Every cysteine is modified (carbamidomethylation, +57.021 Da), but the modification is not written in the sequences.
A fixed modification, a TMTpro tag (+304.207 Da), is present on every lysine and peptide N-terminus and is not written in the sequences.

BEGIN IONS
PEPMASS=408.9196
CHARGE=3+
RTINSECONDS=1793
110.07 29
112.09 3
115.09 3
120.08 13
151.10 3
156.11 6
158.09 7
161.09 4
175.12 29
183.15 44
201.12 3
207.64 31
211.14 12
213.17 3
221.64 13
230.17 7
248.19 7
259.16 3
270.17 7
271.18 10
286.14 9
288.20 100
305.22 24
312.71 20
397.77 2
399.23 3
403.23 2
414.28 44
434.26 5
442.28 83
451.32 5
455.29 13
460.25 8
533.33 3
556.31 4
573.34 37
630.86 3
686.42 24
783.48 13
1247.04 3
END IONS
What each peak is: 175.12 -> y1; 288.20 -> y2; 403.23 -> y3; 460.25 -> y4; 573.34 -> y5; 686.42 -> y6; 783.48 -> y7; 442.28 -> b1; 221.64 -> b1^2; 270.17 -> b2^2; 158.09 -> y1-NH3; 271.18 -> y2-NH3; 556.31 -> y5-NH3; 414.28 -> a1; 183.15 -> internal PL-CO; 211.14 -> internal PL; 286.14 -> internal LGD; 399.23 -> internal LLGD; 110.07 -> immonium H; 112.09 -> immonium R-NH3; 305.22 -> intact tag
Candidate sequences:
1. HPLLGDLR (favoured)
2. HPLIGDIR (outside chance)

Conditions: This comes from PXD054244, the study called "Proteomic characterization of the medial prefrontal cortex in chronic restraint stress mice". Taxonomy: Mus musculus. Sample details: material: medial prefrontal cortex. Proteins were subjected to digestion with trypsin. Acquisition instrument: Orbitrap Fusion Lumos.